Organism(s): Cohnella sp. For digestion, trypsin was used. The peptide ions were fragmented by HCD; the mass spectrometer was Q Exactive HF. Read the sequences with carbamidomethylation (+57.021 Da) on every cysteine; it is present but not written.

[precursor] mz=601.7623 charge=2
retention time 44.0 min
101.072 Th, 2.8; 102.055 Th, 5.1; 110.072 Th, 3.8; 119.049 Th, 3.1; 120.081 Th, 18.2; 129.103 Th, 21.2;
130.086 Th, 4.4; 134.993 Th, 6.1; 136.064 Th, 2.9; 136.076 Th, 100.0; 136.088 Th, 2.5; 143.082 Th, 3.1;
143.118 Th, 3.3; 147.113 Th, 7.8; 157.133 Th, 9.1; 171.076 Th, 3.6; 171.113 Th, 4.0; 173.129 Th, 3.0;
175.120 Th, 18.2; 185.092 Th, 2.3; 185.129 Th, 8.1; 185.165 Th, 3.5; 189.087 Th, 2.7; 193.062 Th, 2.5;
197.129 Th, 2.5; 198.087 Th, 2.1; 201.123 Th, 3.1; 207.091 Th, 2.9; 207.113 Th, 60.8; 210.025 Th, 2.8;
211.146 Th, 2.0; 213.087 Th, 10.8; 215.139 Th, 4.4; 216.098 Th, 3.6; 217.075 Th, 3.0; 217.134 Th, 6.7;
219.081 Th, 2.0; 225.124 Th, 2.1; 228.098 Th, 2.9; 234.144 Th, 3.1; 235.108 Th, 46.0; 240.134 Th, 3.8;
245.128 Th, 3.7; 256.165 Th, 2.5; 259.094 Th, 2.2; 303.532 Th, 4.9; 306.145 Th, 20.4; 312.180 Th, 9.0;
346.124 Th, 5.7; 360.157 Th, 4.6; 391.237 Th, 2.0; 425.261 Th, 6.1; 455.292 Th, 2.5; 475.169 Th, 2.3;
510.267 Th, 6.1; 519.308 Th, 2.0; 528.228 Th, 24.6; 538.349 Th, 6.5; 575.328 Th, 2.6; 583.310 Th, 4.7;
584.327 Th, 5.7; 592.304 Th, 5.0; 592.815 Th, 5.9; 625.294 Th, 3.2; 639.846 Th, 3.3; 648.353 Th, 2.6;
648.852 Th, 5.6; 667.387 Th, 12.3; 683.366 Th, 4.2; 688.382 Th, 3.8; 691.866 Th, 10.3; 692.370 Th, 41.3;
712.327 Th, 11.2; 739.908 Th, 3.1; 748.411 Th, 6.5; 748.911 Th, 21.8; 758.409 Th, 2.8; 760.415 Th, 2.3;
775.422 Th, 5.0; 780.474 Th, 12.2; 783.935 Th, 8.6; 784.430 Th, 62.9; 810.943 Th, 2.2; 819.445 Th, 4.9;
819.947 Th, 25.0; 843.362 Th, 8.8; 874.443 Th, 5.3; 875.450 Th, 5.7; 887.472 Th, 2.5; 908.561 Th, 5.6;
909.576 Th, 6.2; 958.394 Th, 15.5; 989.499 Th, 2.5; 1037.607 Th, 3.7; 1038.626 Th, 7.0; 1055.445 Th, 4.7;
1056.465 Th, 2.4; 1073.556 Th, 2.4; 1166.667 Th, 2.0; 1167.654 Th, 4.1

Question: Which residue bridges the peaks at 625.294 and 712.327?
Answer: The separation is 87.033, consistent with serine (S) at residue mass 87.032.

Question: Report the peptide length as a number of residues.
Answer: Residues: 10.

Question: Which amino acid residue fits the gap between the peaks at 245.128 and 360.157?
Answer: Observed difference: 115.029. Matching residue: aspartate (D). Residue mass: 115.027.

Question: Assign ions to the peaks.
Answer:
- imm F, 120.08
- imm Y, 136.08
- y1, 175.12
- a2, 217.13
- b2, 245.13
- b3, 360.16
- y4, 510.27
- y9++, 528.23
- y5, 625.29
- y6, 712.33
- y7, 843.36
- y8, 958.39
- y9, 1055.45

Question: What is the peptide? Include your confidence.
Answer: FPDMSDAYTR
ID confidence: very strong, 99%
Competing matches: none found